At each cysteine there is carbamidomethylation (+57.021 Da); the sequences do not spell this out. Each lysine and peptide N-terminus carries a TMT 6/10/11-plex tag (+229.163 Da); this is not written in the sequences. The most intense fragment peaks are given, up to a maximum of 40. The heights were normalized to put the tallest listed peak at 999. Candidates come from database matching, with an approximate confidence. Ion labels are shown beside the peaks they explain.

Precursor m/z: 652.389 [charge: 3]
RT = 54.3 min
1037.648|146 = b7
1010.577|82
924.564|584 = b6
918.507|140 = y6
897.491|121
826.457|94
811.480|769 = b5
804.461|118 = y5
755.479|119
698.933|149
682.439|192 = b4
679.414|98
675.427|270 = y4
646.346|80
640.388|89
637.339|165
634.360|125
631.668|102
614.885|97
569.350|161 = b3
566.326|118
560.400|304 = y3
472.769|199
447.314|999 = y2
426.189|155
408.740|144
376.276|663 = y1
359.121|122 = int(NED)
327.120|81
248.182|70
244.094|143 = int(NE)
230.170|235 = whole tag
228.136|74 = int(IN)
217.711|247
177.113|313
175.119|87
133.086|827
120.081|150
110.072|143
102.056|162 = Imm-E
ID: PELLEIINEDIAK (confident)
Formula: C83[13C]8H153N17[15N]2O27; Monoisotopic mass: 1954.1392 Da; Explained intensity: 57%; Bonds covered: 10 of 12; Observed mass: 1954.145 Da; Specificity: one end was not made by the enzyme

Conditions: Organism(s): Rattus norvegicus. Sample conditions: material: adenohypophysis; multiplexed conditions: negative control and GnRH (gonadorelin) treated. Proteins were subjected to digestion with trypsin. Instrument and fragmentation method: Q Exactive HF, HCD.